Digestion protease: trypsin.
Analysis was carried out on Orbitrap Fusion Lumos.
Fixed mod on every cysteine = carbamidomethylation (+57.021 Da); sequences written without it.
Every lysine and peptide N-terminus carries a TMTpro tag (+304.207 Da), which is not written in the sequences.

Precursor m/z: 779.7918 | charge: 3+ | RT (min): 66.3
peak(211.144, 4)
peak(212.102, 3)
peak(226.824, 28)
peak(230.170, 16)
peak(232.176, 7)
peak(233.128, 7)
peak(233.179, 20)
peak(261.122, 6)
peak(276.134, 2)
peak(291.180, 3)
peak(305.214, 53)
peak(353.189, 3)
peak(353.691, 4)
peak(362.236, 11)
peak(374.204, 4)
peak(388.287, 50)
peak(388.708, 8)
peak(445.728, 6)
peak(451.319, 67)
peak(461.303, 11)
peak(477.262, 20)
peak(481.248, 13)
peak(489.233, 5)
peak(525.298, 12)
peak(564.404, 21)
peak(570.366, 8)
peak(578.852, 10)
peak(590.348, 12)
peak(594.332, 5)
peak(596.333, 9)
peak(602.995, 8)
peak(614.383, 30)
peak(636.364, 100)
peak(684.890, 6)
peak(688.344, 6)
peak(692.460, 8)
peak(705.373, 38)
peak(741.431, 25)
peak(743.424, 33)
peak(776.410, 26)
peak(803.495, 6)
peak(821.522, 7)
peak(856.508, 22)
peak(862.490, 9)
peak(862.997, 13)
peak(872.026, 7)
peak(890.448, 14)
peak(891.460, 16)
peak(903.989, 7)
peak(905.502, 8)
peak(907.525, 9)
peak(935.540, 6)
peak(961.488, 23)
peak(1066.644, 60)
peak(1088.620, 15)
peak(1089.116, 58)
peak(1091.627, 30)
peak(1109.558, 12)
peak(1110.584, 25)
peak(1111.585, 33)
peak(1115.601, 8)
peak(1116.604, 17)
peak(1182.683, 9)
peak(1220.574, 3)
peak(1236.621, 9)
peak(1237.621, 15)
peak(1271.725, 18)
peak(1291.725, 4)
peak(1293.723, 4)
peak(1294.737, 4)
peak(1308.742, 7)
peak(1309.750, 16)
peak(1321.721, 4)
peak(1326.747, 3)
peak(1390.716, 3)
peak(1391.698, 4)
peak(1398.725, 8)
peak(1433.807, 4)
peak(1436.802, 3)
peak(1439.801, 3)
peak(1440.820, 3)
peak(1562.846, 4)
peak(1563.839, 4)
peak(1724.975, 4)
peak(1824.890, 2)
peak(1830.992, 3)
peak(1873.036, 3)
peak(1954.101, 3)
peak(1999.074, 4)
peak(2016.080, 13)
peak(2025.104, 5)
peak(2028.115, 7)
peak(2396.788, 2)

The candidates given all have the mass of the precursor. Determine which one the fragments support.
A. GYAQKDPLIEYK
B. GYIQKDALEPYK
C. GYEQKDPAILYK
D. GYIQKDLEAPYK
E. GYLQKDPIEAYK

Answer: A

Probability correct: 0.99
Peak assignments:
b6^2+ 636.364
y1 451.319
y6 1066.644
tag ion 305.214
y3 743.424
y2 614.383
b8^2+ 741.431
y4 856.508
b6 1271.725
b10^2+ M+1 862.997
b2 525.298
b1 362.236
b5^2+ 578.852
b3 596.333
b10^2+ 862.490
b7^2+ 684.890
Another precursor seems to contribute: GDIDANAFQHKPYLDQQLK, 4+, precursor 779.19. Ions: b2 477.262, y2 564.404, b3 590.348, y3 692.460, b4 705.373, b5 776.410, b6 890.448, y5 935.540, b7 961.488, b9 1236.621, y8 1308.742